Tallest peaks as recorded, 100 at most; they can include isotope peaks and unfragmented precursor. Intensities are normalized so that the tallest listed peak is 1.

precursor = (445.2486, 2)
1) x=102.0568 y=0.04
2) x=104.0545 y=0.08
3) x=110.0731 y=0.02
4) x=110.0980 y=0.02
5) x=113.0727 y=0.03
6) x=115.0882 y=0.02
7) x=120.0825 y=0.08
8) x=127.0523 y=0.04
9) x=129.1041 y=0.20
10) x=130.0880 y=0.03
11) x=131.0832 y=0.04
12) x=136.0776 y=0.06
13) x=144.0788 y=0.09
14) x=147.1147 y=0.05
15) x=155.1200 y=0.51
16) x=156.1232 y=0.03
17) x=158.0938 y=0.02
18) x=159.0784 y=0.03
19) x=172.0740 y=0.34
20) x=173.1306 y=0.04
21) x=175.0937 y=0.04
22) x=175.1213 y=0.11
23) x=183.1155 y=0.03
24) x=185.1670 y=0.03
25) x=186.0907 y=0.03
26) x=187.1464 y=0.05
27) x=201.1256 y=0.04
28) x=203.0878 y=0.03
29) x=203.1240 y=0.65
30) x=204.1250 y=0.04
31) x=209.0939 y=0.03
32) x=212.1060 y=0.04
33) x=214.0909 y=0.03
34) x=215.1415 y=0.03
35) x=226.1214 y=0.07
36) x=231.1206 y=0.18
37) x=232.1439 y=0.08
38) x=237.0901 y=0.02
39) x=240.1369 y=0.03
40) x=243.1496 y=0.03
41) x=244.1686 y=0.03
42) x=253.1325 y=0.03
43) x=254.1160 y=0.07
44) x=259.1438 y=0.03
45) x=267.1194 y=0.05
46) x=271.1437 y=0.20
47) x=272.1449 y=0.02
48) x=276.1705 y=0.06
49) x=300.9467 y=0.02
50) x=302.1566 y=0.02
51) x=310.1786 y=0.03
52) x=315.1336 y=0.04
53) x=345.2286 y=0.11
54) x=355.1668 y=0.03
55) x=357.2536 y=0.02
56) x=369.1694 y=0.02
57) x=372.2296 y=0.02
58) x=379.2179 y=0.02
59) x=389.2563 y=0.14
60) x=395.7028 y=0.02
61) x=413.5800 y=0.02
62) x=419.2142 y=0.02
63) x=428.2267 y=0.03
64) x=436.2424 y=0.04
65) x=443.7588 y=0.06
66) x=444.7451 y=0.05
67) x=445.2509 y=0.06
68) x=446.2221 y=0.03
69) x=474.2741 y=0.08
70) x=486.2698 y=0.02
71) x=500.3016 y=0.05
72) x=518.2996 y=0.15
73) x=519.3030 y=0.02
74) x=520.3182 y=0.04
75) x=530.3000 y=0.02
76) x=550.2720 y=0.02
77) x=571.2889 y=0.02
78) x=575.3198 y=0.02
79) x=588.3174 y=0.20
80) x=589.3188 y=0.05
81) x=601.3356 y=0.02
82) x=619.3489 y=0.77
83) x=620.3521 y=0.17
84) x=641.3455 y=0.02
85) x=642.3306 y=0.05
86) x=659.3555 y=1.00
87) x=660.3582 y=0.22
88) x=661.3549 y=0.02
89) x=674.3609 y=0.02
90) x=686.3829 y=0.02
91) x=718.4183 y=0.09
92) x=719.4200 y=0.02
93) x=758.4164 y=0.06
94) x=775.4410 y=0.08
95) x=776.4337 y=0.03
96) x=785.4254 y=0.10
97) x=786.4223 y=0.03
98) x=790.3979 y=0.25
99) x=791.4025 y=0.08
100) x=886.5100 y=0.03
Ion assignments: immonium E = 102.06, a2 = 144.08, y1-NH3 = 158.09, b2 = 172.07, y1 = 175.12, a3 = 243.15, b3-H2O = 253.13, b3-NH3 = 254.12, y2-NH3 = 259.14, b3 = 271.14, b3 M+1 = 272.14, y2 = 276.17, y5++ = 310.18, b4-NH3 = 355.17, y3-NH3 = 372.23, y7-H2O++ = 379.22, y3 = 389.26, precursor-H2O++ = 436.24, y4 = 518.30, y4 M+1 = 519.30, y5-H2O = 601.34, y5 = 619.35, y5 M+1 = 620.35, y6 = 718.42, y6 M+1 = 719.42, y7-NH3 = 758.42, y7 = 775.44
Call: NGVTEITR
Reliability: 0.99
Alternatives: none in contention
Formula: C36H64N12O14
Theoretical neutral mass: 888.4665 Da
Explained intensity: 32%
Bonds covered: 7 of 7
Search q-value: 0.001
From protein: 3-oxoacyl-[acyl-carrier-protein] synthase 2 (fabF, A0A2R7ZZI3)
Protein positions: 31-38
Observed mass: 888.483 Da
Order taken from the database: none
Probably mixed in: VMANEIGR, 2+, precursor 445.24. Ions: b2 = 231.12, y2 = 232.14, b3 = 302.16, y3 = 345.23, y4 = 474.27, y5 = 588.32, y6 = 659.36, y7 = 790.40

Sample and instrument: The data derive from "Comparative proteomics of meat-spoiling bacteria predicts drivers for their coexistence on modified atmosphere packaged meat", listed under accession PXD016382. Experimental condition: material: bacterial cells; medium: meat simulation medium; time: exponential growth phase. Digestion enzyme: trypsin. Mass spectrometer: Q Exactive HF-X. Fragmentation method: HCD.